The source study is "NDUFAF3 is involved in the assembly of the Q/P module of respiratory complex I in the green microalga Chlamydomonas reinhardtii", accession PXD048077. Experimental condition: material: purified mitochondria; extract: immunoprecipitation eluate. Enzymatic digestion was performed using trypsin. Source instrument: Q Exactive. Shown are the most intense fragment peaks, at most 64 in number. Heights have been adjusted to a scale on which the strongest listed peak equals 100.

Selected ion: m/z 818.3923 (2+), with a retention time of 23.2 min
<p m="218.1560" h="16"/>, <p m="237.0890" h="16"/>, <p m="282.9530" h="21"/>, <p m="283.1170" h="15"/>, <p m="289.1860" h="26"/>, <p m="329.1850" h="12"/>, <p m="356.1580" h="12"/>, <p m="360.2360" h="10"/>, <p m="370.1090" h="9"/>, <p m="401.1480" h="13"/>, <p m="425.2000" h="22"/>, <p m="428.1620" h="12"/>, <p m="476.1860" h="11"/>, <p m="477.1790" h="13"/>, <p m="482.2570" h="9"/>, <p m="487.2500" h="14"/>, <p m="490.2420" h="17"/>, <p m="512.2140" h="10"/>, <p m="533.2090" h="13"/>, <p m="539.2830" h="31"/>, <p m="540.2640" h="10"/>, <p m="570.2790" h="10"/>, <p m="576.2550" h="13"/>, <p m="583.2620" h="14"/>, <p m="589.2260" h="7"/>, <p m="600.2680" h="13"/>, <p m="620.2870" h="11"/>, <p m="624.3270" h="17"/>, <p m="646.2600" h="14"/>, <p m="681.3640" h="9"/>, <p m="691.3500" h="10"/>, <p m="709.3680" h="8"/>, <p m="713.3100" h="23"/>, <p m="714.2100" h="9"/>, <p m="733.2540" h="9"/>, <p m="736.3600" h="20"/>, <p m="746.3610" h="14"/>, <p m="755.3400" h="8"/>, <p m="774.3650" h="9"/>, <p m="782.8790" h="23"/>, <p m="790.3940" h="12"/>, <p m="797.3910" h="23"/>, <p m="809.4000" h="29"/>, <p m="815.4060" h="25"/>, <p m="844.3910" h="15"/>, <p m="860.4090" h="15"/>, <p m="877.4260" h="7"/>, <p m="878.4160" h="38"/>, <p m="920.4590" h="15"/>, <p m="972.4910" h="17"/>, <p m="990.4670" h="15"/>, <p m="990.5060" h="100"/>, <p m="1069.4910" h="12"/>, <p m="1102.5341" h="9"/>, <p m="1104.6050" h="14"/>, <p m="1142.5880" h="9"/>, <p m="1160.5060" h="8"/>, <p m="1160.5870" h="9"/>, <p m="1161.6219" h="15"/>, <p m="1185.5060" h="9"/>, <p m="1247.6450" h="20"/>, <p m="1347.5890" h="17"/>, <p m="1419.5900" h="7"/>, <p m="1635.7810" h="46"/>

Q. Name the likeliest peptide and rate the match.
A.
- AGMESGIISGGHSYAAK | 0.99

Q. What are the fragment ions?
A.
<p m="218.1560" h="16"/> ?, <p m="237.0890" h="16"/> ?, <p m="282.9530" h="21"/> ?, <p m="283.1170" h="15"/> ?, <p m="289.1860" h="26"/> y3, <p m="329.1850" h="12"/> ?, <p m="356.1580" h="12"/> ?, <p m="360.2360" h="10"/> ?, <p m="370.1090" h="9"/> ?, <p m="401.1480" h="13"/> ?, <p m="425.2000" h="22"/> ?, <p m="428.1620" h="12"/> ?, <p m="476.1860" h="11"/> b5, <p m="477.1790" h="13"/> ?, <p m="482.2570" h="9"/> ?, <p m="487.2500" h="14"/> y10-NH3 2+, <p m="490.2420" h="17"/> ?, <p m="512.2140" h="10"/> ?, <p m="533.2090" h="13"/> b6, <p m="539.2830" h="31"/> y5, <p m="540.2640" h="10"/> b12-H2O 2+, <p m="570.2790" h="10"/> ?, <p m="576.2550" h="13"/> ?, <p m="583.2620" h="14"/> ?, <p m="589.2260" h="7"/> ?, <p m="600.2680" h="13"/> ?, <p m="620.2870" h="11"/> ?, <p m="624.3270" h="17"/> y13 2+, <p m="646.2600" h="14"/> ?, <p m="681.3640" h="9"/> ?, <p m="691.3500" h="10"/> ?, <p m="709.3680" h="8"/> ?, <p m="713.3100" h="23"/> ?, <p m="714.2100" h="9"/> ?, <p m="733.2540" h="9"/> ?, <p m="736.3600" h="20"/> ?, <p m="746.3610" h="14"/> ?, <p m="755.3400" h="8"/> ?, <p m="774.3650" h="9"/> y16-NH3 2+, <p m="782.8790" h="23"/> y16 2+, <p m="790.3940" h="12"/> y8, <p m="797.3910" h="23"/> ?, <p m="809.4000" h="29"/> prec-H2O 2+, <p m="815.4060" h="25"/> ?, <p m="844.3910" h="15"/> ?, <p m="860.4090" h="15"/> y9-NH3, <p m="877.4260" h="7"/> y9, <p m="878.4160" h="38"/> ?, <p m="920.4590" h="15"/> ?, <p m="972.4910" h="17"/> y10-H2O, <p m="990.4670" h="15"/> ?, <p m="990.5060" h="100"/> y10, <p m="1069.4910" h="12"/> ?, <p m="1102.5341" h="9"/> ?, <p m="1104.6050" h="14"/> ?, <p m="1142.5880" h="9"/> y12-H2O, <p m="1160.5060" h="8"/> ?, <p m="1160.5870" h="9"/> y12, <p m="1161.6219" h="15"/> ?, <p m="1185.5060" h="9"/> ?, <p m="1247.6450" h="20"/> y13, <p m="1347.5890" h="17"/> b14, <p m="1419.5900" h="7"/> ?, <p m="1635.7810" h="46"/> prec

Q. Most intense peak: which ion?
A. That peak, m/z 990.5060, is y10: the last 10 residues (ISGGHSYAAK), charge 1+.

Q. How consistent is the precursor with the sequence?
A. Calculated m/z: 818.3934; error: -1.3 ppm.